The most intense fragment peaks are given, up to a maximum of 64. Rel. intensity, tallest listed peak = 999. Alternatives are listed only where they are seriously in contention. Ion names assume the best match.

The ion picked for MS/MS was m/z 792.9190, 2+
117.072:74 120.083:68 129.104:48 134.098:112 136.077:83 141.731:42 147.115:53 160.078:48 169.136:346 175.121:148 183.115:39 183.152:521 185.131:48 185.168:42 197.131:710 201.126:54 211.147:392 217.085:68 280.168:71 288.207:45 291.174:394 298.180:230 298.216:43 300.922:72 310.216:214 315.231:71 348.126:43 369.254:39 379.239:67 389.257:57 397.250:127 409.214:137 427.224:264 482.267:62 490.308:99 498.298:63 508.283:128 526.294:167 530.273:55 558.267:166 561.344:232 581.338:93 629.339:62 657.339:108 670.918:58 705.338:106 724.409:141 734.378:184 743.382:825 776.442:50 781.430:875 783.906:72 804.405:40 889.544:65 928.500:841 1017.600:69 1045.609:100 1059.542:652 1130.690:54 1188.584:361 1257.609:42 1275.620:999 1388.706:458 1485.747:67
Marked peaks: 120.083 is F immonium; 136.077 is Y immonium; 169.136 is a2; 175.121 is y1; 183.115 is int. LS-H2O; 183.152 is int. PL-CO; 197.131 is b2; 201.126 is int. LS; 211.147 is int. PL; 217.085 is int. SE; 280.168 is int. PLS-H2O; 288.207 is y2; 298.180 is int. PLS; 310.216 is b3; 348.126 is int. SEM; 369.254 is a4; 379.239 is b4-H2O; 389.257 is y3; 397.250 is b4; 427.224 is int. PLSE; 490.308 is y4; 498.298 is a5; 508.283 is b5-H2O; 526.294 is b5; 530.273 is y9 2+; 558.267 is int. PLSEM; 561.344 is y5; 629.339 is a6; 657.339 is b6; 705.338 is int. PLSEMF; 724.409 is y6; 734.378 is y13-H2O 2+; 743.382 is y13 2+; 781.430 is y7; 783.906 is precursor-H2O 2+; 804.405 is b7; 928.500 is y8; 1059.542 is y9; 1188.584 is y10; 1257.609 is y11-H2O; 1275.620 is y11; 1388.706 is y12; 1485.747 is y13
Sequence: VPLSEMFGYATTLR (confident, 99%)
PTMs: none
Share of listed intensity explained: 86%
Bonds covered: 13 of 13
Measured neutral mass: 1583.823 Da
Residues whose order the peaks leave open: none

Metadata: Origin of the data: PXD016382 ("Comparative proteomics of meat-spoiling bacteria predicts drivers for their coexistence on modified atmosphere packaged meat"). Experimental condition: material: bacterial cells; medium: meat simulation medium; time: exponential growth phase. Digest: trypsin. These are HCD spectra acquired on Q Exactive HF-X.